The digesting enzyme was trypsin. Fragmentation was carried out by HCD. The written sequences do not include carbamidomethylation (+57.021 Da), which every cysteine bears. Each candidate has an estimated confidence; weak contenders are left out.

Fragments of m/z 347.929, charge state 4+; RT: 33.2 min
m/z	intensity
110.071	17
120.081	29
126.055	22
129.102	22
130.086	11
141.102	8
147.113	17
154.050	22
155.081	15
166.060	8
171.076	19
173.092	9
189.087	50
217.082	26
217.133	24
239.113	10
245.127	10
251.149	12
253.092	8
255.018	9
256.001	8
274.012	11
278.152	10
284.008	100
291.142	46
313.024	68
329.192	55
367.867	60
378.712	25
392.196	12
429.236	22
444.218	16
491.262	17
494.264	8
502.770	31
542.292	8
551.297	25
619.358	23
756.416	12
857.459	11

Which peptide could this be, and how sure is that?
* SEAPFTHKVNMK (very high, 99%)

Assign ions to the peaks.
- 110.071: immonium H
- 120.081: immonium F
- 129.102: y1-H2O
- 130.086: y1-NH3
- 147.113: y1
- 189.087: a2
- 217.082: b2
- 217.133: internal PF-CO
- 239.113: internal TH
- 245.127: internal PF
- 278.152: y2
- 367.867: y9+++
- 378.712: y6++
- 392.196: y3
- 429.236: y7++
- 491.262: y4
- 502.770: y8++
- 542.292: y9-H2O++
- 551.297: y9++
- 619.358: y5
- 756.416: y6
- 857.459: y7